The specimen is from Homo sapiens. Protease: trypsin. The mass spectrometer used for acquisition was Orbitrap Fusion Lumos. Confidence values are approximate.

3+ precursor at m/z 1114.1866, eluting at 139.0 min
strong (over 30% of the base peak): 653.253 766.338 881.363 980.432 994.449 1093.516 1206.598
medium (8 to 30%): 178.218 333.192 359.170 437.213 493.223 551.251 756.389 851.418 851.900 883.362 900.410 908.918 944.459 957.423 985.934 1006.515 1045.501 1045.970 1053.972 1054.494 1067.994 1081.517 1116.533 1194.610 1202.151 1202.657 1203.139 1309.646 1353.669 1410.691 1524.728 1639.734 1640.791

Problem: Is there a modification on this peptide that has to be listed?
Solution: Yes, the following: carbamidomethylation on C24 and carbamidomethylation on C25.

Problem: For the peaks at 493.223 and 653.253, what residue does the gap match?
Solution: A gap of 160.030 fits cysteine (C) with carbamidomethylation, residue mass 160.031.

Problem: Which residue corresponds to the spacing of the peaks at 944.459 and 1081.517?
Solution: A gap of 137.058 fits histidine (H), residue mass 137.059.

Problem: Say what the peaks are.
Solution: 333.192 y2+, 359.170 int. PFN, 493.223 y3+, 653.253 y4+, 766.338 y5+, 881.363 y6+, 900.410 b15-NH3++, 908.918 b15++, 944.459 b8+, 957.423 b16-NH3++, 980.432 y7+, 985.934 b17-NH3++, 994.449 b17++, 1067.994 b18++, 1081.517 b9+, 1093.516 y8+, 1194.610 b10+, 1206.598 y9+, 1353.669 y10+, 1410.691 y11+, 1524.728 y12+

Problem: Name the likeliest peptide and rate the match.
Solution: TSPFNLFHHINTYEDNGFLIVDLC(cam)C(cam)WK
Estimated confidence: 0.99

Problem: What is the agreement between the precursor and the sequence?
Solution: Referenced to the computed m/z of 1114.1900, the error is -3.0 ppm.